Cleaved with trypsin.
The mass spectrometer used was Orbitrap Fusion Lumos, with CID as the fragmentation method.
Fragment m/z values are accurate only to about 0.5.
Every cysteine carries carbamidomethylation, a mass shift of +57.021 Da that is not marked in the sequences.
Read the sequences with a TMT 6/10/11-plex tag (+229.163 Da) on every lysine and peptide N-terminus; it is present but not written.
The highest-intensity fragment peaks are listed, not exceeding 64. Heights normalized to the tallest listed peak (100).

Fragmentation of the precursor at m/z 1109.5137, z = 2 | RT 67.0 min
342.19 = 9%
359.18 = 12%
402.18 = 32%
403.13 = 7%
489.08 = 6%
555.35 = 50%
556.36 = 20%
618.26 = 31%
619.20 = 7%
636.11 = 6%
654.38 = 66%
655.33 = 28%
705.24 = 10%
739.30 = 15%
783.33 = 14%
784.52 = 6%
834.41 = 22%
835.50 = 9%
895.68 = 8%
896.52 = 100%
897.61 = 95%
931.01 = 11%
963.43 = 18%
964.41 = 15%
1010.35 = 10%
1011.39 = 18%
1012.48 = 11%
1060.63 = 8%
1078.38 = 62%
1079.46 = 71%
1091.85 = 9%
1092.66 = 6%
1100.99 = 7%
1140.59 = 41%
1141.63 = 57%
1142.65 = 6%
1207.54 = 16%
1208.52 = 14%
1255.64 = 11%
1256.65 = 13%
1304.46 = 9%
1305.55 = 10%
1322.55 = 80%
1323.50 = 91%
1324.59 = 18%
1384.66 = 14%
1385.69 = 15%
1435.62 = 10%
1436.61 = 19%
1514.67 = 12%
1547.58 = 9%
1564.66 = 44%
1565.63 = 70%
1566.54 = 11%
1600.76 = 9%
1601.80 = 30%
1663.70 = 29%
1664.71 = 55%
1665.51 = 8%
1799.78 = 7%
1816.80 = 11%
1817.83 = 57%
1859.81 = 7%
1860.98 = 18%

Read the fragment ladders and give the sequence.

The 2+ precursor at m/z 1109.5137 corresponds to a neutral mass of 2217.013 Da.

Take water plus a proton (19.018) as the start and read the y series from the C-terminus:
y(n) 359.18: +340.16 = residues left unassigned
y(n) 555.35: +196.17 = possibly P + V (order not shown)
y(n) 654.38: +99.03 = V
y(n) 783.33: +128.95 = E
y(n) 896.52: +113.19 = L/I
y(n) 1140.59: +244.07 = possibly D + E, or F + P, or L/I + M, or M(+15.99) + P (order not shown)
y(n) 1255.64: +115.05 = D
y(n) 1384.66: +129.02 = E
y(n) 1600.76: +216.10 = possibly D + T, or E + S (order not shown)
y(n) 1816.80: +216.04 = possibly D + T, or E + S (order not shown)
Whole peptide (MH+) minus the last y ion: 401.22 = possibly A + T, or D + G, after taking off the terminal +229.16 (order not shown)

Reading from the N-terminal end, the b series starts at a proton (1.007):
b2 402.18: +401.17 = possibly A + T, or D + G, after taking off the terminal +229.16 (order not shown)
b3 489.08: +86.90 = S
b4 618.26: +129.18 = E
b5 705.24: +86.98 = S
b6 834.41: +129.17 = E
b7 963.43: +129.02 = E
b8 1078.38: +114.95 = D
b9 1207.54: +129.16 = E
b10 1322.55: +115.01 = D
b11 1435.62: +113.07 = L/I
b12 1564.66: +129.04 = E
b13 1663.70: +99.04 = V
b15 1859.81: +196.11 = possibly P + V (order not shown)
The whole peptide (MH+ - H2O) lies 340.20 above the last b ion, matching residues left unassigned

Together the steps give [gap 401.17]SESEEDEDLEV[gap 196.11][gap 340.16], with each open stretch written as its mass. Mass does not tell L from I, so L stands for either.

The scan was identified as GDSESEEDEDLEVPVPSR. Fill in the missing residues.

[TMT6plex]-GD weighs 401.211, for the gap of 401.17.
PV weighs 196.121, for the gap of 196.11.
PSR weighs 340.186, for the gap of 340.16.
Calculated mass 2217.012 Da; observed 2217.013 Da.

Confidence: 99%
Labelled peaks: y(8) (896.52) | b(10) (1322.55) | y(6) (654.38) | b(8) (1078.38) | y(5) (555.35) | b(12) (1564.66) | y(10) (1140.59) | b(2) (402.18) | b(4) (618.26) | b(13) (1663.70) | y(6) 13C (655.33) | b(6) (834.41) | y(5) 13C (556.36) | b(7) (963.43) | b(9) (1207.54) | b(9) 13C (1208.52) | y(7) (783.33) | y(12) (1384.66) | y(3) (359.18) | y(11) (1255.64) | y(16) (1816.80) | b(5) (705.24) | b(11) (1435.62) | b(10)-H2O (1304.46) | b(6) 13C (835.50) | y(14) (1600.76) | y(3)-NH3 (342.19) | b(2) 13C (403.13) | b(4) 13C (619.20) | b(15) (1859.81) | y(16)-NH3 (1799.78) | b(3) (489.08) | y(7) 13C (784.52)